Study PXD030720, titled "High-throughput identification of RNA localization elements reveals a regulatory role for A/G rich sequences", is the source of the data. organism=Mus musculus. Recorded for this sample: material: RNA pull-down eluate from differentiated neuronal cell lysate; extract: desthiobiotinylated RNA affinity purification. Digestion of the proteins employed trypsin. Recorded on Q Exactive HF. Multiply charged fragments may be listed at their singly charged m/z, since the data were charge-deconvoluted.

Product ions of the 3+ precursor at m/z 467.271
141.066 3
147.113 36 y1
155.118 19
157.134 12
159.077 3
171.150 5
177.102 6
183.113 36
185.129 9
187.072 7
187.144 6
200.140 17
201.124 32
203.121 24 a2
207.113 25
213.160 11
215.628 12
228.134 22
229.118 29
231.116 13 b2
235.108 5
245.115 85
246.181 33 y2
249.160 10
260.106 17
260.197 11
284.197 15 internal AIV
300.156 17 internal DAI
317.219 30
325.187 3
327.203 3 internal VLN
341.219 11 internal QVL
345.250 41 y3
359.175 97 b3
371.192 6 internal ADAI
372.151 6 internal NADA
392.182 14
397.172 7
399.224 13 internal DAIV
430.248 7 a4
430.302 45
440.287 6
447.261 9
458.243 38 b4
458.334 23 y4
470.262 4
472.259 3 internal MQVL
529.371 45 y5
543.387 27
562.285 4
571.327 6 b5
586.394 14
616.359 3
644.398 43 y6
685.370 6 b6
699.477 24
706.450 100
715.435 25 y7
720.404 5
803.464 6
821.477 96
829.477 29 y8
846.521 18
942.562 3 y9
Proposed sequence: VMQVLNADAIVVK
Confidence: 99%
Elemental formula: C62H110N16O18S
Theoretical neutral mass: 1398.7905 Da
Explained intensity: 40%
Bond coverage: 11 of 12
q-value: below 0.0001
Neutral mass: 1398.791 Da
Stretches of unproven order: V1-M2